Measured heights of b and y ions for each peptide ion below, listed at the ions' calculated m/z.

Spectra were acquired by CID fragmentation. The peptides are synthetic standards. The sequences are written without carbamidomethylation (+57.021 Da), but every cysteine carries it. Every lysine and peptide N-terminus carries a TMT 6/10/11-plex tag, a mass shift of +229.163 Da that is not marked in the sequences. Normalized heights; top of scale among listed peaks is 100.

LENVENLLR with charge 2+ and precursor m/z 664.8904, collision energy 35
288.203 6 y2
322.690 2 y5^2
343.254 36 b1
401.287 9 y3
472.297 52 b2
493.767 4 y8^2
515.330 100 y4
586.340 37 b3
644.373 55 y5
685.408 45 b4
743.441 17 y6
814.451 92 b5
857.484 52 y7
928.494 58 b6
986.527 57 y8
1041.578 59 b7
1154.662 60 b8

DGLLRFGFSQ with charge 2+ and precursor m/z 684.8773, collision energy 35
234.108 13 y2
345.197 72 b1
381.177 3 y3
392.748 32 b5^2
402.219 13 b2
427.730 1 y7^2
438.198 4 y4
466.282 5 b6^2
494.793 21 b7^2
515.303 28 b3
568.327 29 b8^2
585.267 9 y5
611.843 91 b9^2
628.387 30 b4
741.368 21 y6
784.488 21 b5
854.452 27 y7
967.536 7 y8
988.578 5 b7
1024.557 100 y9
1135.646 8 b8
1222.678 10 b9

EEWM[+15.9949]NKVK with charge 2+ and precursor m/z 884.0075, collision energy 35
359.213 20 b1
376.276 100 y1
473.826 8 y4^2
475.344 27 y2
488.255 57 b2
640.383 8 y6^2
646.839 55 b6^2
674.335 31 b3
696.373 37 b7^2
704.905 39 y7^2
821.370 49 b4
832.602 24 y3
935.413 10 b5
946.645 27 y4
1093.680 4 y5
1279.760 6 y6
1292.671 12 b6
1391.739 33 b7
1408.802 12 y7

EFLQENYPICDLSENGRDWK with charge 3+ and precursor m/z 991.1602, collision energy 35
359.213 16 b1
376.276 15 y1
445.756 4 y5^2
502.777 17 y6^2
506.281 25 b2
562.355 68 y2
567.299 1 y7^2
610.815 7 y8^2
619.365 25 b3
667.357 61 y9^2
677.382 11 y3
724.870 7 y10^2
747.424 29 b4
804.885 6 y11^2
833.483 4 y4
861.428 4 y12^2
876.466 30 b5
890.505 6 y5
909.954 72 y13^2
990.509 3 b6
1004.547 8 y6
1048.507 38 y15^2
1113.028 11 y16^2
1133.590 5 y7
1148.049 9 b17^2
1153.573 49 b7
1177.058 10 y17^2
1205.563 100 b18^2
1220.622 10 y8
1233.600 20 y18^2
1250.625 3 b8
1298.602 15 b19^2
1307.134 36 y19^2
1333.706 12 y9
1363.710 11 b9
1448.733 3 y10
1523.740 3 b10
1608.764 4 y11
1638.767 22 b11
1721.848 2 y12
1751.851 3 b12
1818.901 7 y13
1967.926 3 b14

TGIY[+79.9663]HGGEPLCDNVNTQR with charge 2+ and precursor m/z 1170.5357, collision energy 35
388.239 3 b2
404.225 3 y3
501.323 12 b3
518.268 7 y4
560.264 1 y9^2
617.337 4 y5
731.379 89 y6
744.353 11 b4
798.863 3 y14^2
846.406 11 y7
862.371 2 b13^2
881.412 17 b5
911.905 3 b14^2
920.378 3 y15^2
938.433 8 b6
968.927 2 b15^2
976.920 2 y16^2
995.455 10 b7
1005.430 9 y17^2
1006.437 15 y8
1019.451 2 b16^2
1083.480 6 b17^2
1119.521 3 y9
1124.498 91 b8
1216.574 100 y10
1221.550 2 b9
1334.634 11 b10
1345.616 6 y11
1402.638 9 y12
1459.659 29 y13
1494.665 4 b11
1596.718 16 y14
1609.692 55 b12
1723.735 4 b13
1822.803 6 b14
1839.748 6 y15
1936.846 3 b15
1952.832 2 y16